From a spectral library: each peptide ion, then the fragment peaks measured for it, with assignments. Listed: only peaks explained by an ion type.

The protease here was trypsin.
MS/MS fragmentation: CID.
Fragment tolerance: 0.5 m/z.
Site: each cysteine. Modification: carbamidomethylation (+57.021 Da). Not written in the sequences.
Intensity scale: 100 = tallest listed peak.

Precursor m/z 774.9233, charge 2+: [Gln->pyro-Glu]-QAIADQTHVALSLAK
296.03;32 <b3>
418.19;57 <y4>
531.13;38 <y5>
534.23;28 <y10^2>
591.90;99 <y11^2 or b6-18>
602.16;100 <y6>
627.27;92 <y12^2>
683.84;28 <y13^2>
701.32;50 <y7>
702.31;22 <y7 iso1>
711.08;39 <b7>
712.07;21 <b7 iso1>
766.09;84 <prec-18^2>
838.22;73 <y8>
839.21;40 <y8 iso1>
848.05;28 <b8>
939.25;56 <y9>
940.26;42 <y9 iso1>
947.24;81 <b9>
948.16;43 <b9 iso1>
1018.09;41 <b10>
1131.17;50 <b11>
1182.54;23 <y11>
1313.34;20 <b13-18>
Confidence: 99%

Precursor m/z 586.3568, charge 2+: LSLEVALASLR
200.96;6 <b2>
288.09;7 <y2>
375.16;29 <y3>
376.09;8 <y3 iso1>
442.96;10 <b4>
446.17;28 <y4>
447.04;6 <y4 iso1>
524.15;7 <b5-18>
542.24;18 <b5>
559.15;28 <y5>
577.03;100 <prec-18^2>
630.14;25 <y6>
708.22;8 <b7-18>
729.18;21 <y7>
Confidence: 99%

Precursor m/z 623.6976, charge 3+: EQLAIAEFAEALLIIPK
244.13;29 <y2>
357.06;42 <y3>
470.19;21 <y4>
471.24;8 <y4 iso1>
583.38;26 <y5>
584.26;13 <y5 iso1>
587.36;23 <b11^2>
657.90;100 <y12^2>
714.32;31 <y13^2>
757.31;72 <b14^2>
806.50;20 <y15^2>
813.86;41 <b15^2>
Confidence: 99%

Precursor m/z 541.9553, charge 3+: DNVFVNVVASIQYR
229.92;14 <b2>
329.08;19 <b3>
338.06;12 <y2>
418.44;7 <y7^2>
444.26;57 <b8^2>
465.95;36 <y3>
479.74;37 <b9^2>
523.12;36 <b10^2>
524.97;100 <y9^2>
570.74;43 <b11-18^2>
575.12;15 <b5>
579.28;22 <y4>
648.27;33 <y11^2>
666.11;32 <y5>
667.04;17 <y5 iso1>
697.78;14 <y12^2>
725.32;8 <b13^2>
737.15;37 <y6>
738.14;15 <y6 iso1>
788.05;15 <b7>
789.06;9 <b7 iso1>
Confidence: 99%